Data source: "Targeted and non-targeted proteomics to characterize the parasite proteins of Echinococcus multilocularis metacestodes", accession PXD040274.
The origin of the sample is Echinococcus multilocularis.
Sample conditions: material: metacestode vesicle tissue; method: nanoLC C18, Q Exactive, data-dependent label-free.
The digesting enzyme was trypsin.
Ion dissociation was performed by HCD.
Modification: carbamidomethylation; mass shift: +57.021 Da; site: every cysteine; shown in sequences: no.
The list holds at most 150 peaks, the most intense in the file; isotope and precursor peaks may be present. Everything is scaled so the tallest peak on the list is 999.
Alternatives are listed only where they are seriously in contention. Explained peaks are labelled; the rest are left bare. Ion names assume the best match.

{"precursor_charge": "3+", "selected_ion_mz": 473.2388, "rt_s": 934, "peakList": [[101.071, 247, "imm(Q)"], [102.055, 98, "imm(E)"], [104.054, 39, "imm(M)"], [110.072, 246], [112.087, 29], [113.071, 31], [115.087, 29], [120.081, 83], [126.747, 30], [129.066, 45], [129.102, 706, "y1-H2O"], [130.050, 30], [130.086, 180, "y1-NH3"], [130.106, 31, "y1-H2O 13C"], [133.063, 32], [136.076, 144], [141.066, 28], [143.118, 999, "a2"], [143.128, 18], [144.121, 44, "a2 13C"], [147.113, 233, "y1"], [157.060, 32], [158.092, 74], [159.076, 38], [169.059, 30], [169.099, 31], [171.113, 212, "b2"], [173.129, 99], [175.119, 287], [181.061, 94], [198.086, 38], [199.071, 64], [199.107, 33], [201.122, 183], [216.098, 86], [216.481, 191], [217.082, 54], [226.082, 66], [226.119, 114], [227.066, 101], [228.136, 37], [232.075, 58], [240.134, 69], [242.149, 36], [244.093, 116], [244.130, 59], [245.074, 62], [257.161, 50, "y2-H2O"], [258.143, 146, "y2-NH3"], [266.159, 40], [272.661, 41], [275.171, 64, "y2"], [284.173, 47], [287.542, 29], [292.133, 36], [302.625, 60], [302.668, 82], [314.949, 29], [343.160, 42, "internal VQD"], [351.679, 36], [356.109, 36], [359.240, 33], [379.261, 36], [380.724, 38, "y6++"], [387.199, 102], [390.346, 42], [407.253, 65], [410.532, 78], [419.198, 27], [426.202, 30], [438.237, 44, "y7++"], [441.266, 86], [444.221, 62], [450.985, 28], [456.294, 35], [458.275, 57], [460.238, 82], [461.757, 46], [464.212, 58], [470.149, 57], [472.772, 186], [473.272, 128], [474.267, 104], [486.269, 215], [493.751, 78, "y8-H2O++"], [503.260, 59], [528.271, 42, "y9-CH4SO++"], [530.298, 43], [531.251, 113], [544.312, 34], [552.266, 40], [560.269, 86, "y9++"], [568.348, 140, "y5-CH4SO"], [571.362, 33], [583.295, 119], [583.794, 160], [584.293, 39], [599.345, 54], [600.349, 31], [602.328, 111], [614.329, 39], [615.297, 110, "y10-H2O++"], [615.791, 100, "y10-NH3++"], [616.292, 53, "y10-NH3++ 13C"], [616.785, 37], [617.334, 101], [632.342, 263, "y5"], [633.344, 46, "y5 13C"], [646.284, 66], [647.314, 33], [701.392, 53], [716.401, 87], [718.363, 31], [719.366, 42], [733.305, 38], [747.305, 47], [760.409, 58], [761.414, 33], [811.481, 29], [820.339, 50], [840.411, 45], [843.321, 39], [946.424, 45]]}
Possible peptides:
#1 AVQDEDKPM(ox)IQK (99%)
Modifications: oxidation on M9; Chemical formula: C59H100N16O22S; Theoretical neutral mass: 1416.6919 Da; Mass error: +1.9 ppm; Matched intensity: 39%; Cleavages seen: 7 of 11; From protein: Elongation factor 2 (EmuJ_000865300, A0A068Y960); Protein positions: 295-306; Taxon: Echinococcus multilocularis; Precursor neutral mass: 1416.695 Da; Stretches of unproven order: A1-V2, D4-E5, P8-I10